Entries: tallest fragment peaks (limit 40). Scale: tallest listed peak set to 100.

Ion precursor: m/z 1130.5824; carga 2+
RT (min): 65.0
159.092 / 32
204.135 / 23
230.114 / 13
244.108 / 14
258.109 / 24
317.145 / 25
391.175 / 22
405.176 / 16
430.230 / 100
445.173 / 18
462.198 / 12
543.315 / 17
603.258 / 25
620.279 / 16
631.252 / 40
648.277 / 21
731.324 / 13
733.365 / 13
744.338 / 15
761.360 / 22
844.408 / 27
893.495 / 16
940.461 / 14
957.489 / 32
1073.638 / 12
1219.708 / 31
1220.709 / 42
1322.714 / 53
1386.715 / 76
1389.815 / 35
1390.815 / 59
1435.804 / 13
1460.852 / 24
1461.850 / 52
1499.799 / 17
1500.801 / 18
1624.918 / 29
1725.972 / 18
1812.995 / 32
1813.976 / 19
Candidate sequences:
  QEFGWIIPMM[+15.9949]LQNLLPEGK [70%]
  QEFGWIIPM[+15.9949]MLQNLLPEGK [30%]
Protein match: Carboxylesterase 1C (Ces1c, P23953); Protein's organism: Mus musculus; Neutral mass: 2259.150 Da
Peak annotations for the leading candidate:
159.092 / 32 [imm W]
204.135 / 23 [y2]
230.114 / 13 [a2]
244.108 / 14 [GW internal]
258.109 / 24 [b2]
317.145 / 25 [none]
391.175 / 22 [FGW internal]
405.176 / 16 [b3]
430.230 / 100 [y4]
445.173 / 18 [b4-NH3]
462.198 / 12 [b4]
543.315 / 17 [y5]
603.258 / 25 [none]
620.279 / 16 [a5]
631.252 / 40 [b5-NH3]
648.277 / 21 [b5]
731.324 / 13 [PMM[+15.9949]LQN internal]
733.365 / 13 [a6]
744.338 / 15 [b6-NH3]
761.360 / 22 [b6]
844.408 / 27 [none]
893.495 / 16 [none]
940.461 / 14 [none]
957.489 / 32 [none]
1073.638 / 12 [none]
1219.708 / 31 [none]
1220.709 / 42 [none]
1322.714 / 53 [y12-CH4SO]
1386.715 / 76 [y12]
1389.815 / 35 [none]
1390.815 / 59 [none]
1435.804 / 13 [y13-CH4SO]
1460.852 / 24 [none]
1461.850 / 52 [none]
1499.799 / 17 [y13]
1500.801 / 18 [y13 isotope]
1624.918 / 29 [none]
1725.972 / 18 [none]
1812.995 / 32 [none]
1813.976 / 19 [none]

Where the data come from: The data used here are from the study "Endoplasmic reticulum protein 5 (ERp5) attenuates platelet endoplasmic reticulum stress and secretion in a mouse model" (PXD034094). Species: Mus musculus. Sample details: genotype: wild type; material: platelet releasate; treatment: thrombin 0.5 U/ml; time: 5 min; sex: male. The protease here was trypsin. Measured on Q Exactive HF (HCD).